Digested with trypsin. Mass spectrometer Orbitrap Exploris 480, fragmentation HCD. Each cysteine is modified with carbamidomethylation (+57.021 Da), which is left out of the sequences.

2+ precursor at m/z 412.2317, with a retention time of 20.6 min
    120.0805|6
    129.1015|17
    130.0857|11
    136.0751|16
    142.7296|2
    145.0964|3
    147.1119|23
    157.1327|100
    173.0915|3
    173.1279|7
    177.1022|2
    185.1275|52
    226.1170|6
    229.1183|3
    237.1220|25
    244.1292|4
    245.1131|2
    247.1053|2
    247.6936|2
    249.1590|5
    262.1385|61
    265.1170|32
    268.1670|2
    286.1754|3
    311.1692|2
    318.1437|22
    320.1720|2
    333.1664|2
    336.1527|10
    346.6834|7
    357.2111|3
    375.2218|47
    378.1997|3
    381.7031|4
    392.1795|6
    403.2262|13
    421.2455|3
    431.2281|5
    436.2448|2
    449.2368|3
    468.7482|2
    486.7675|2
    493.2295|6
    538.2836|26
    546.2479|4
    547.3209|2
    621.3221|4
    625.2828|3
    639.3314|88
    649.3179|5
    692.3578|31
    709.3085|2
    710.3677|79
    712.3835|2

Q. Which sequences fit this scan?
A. LATYIDK
Reliability: near certain, 98%

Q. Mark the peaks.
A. 157.1327 (a2), 639.3314 (y5), 710.3677 (y6), 262.1385 (y2), 185.1275 (b2), 375.2218 (y3), 265.1170 (internal TY), 692.3578 (y6-18), 538.2836 (y4), 237.1220 (internal TY-28), 147.1119 (y1), 318.1437 (internal ATY-18), 129.1015 (y1-18), 136.0751 (immonium Y), 403.2262 (parent-18^2), 130.0857 (y1-17), 336.1527 (internal ATY), 346.6834 (y6-18^2), 392.1795 (internal YID), 493.2295 (internal TYID), 431.2281 (b4-18), 244.1292 (y2-18), 621.3221 (y5-18), 421.2455 (a4), 173.0915 (internal AT), 449.2368 (b4), 286.1754 (b3), 229.1183 (internal ID), 378.1997 (internal TYI), 145.0964 (internal AT-28), 357.2111 (y3-18), 320.1720 (y5^2), 245.1131 (y2-17), 247.1053 (internal TY-18), 268.1670 (b3-18)

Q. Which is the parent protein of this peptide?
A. Lamin-1 (lmn-1, Q21443), residues 56 to 62; number of other genes with the same peptide: 1.

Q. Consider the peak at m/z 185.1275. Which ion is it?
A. Assignment for m/z 185.1275: b2, i.e. the first 2 residues (LA), charge 1+.

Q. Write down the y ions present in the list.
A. y1, y2, y3, y4, y5 and y6.

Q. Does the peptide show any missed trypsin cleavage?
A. No.